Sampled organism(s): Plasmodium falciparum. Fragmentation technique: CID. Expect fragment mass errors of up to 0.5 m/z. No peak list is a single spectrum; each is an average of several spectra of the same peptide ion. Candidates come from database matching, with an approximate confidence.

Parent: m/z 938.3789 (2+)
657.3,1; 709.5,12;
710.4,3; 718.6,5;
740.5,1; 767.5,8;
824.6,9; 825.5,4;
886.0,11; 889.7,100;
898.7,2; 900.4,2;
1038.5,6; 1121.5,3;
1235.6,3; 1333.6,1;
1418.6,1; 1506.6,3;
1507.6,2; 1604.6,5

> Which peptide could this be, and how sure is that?
LNDAENT(ph)DVDNHGEPR (prob. 99%)

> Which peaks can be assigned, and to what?
709.5 (y6), 824.6 (y7), 1038.5 (y9), 1333.6 (y11), 767.5 (y13^2+), 657.3 (b6), 1418.6 (b12), 1604.6 (b14), 1121.5 (y10-H3PO4), 1235.6 (y11-H3PO4), 718.6 (y13-H3PO4^2+), 740.5 (b7-H3PO4), 1506.6 (b14-H3PO4), 889.7 (precursor-H3PO4^2+), 710.4 (y6 iso1), 825.5 (y7 iso1), 1507.6 (b14-H3PO4 iso1)